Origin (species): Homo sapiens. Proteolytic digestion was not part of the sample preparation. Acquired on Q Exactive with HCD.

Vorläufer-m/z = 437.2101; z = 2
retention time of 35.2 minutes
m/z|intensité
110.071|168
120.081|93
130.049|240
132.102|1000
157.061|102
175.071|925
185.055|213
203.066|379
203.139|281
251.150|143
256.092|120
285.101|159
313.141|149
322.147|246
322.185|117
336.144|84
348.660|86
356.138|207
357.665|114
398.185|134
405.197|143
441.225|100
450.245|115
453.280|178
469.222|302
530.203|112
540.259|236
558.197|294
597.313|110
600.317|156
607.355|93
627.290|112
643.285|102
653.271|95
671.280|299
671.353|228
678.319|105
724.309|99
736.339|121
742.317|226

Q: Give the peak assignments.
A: [(132.10, "y1 +L"), (203.14, "y2 +A"), (453.28, "y4 +HL"), (600.32, "y5 +M[Oxidation]"), (671.35, "y6 +A"), (203.07, "b2 +DS"), (558.20, "b5 +AM[Oxidation]H"), (671.28, "b6 +L"), (336.14, "b6++"), (742.32, "b7 +A"), (607.36, "y6-CH4SO"), (185.06, "b2-H2O"), (256.09, "b3-H2O"), (653.27, "b6-H2O"), (678.32, "b7-CH4SO"), (724.31, "b7-H2O"), (175.07, "a2"), (530.20, "a5"), (643.29, "a6"), (251.15, "internal HL"), (285.10, "internal M[Oxidation]H"), (322.19, "internal HLA"), (356.14, "internal AM[Oxidation]H"), (398.19, "internal M[Oxidation]HL"), (469.22, "internal AM[Oxidation]HL"), (110.07, "imm H")]

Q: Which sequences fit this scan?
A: DSAM[Oxidation]HLAL
ID confidence: 99%

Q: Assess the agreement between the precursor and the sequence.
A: Calculated m/z: 437.2104; error: -0.6 ppm.